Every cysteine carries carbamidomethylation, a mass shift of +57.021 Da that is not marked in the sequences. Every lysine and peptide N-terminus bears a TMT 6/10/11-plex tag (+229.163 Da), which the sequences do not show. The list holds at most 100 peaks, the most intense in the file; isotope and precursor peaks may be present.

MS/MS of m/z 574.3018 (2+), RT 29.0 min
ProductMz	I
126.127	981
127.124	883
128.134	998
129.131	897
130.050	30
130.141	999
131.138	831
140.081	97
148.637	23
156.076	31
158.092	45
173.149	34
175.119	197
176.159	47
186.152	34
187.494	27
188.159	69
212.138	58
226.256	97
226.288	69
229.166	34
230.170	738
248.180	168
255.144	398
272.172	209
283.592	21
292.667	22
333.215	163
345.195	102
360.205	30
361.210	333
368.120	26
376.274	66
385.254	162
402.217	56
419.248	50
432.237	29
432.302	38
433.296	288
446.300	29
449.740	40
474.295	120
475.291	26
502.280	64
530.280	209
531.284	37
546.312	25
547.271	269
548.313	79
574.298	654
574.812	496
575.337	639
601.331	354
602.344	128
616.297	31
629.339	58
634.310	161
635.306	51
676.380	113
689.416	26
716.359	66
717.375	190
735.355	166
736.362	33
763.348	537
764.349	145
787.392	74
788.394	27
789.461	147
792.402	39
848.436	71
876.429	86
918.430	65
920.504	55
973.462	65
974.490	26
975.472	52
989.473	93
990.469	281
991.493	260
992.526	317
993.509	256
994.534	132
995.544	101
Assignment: MADSEIPR (0.99)
Theoretical neutral mass: 1146.5906 Da | Precursor mass error: -1.4 ppm | Backbone bonds with an ion: 7 of 7 | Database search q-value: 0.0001 | Taxon: Homo sapiens | Neutral mass: 1146.589 Da
Peak assignments: 126.127 tag reporter, 127.124 tag reporter, 128.134 tag reporter, 129.131 tag reporter, 130.141 tag reporter, 131.138 tag reporter, 158.092 y1-NH3, 175.119 y1, 230.170 cleaved tag, 255.144 y2-NH3, 272.172 y2, 333.215 a1, 361.210 b1, 385.254 y3, 547.271 b3, 574.298 p++, 601.331 y5, 616.297 b4-H2O, 634.310 b4, 716.359 y6, 735.355 a5, 736.362 a5 M+1, 763.348 b5, 764.349 b5 M+1, 787.392 y7, 788.394 y7 M+1, 848.436 a6, 876.429 b6

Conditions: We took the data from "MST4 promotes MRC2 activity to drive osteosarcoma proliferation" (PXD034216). The sample is from Homo sapiens. Sample conditions: strain: SaOS-2; material: osteosarcoma cells; tmt mix: MST4 overexpression and empty vector control, three replicates each. Digestion: trypsin. Mass spectrometer Orbitrap Fusion, fragmentation HCD.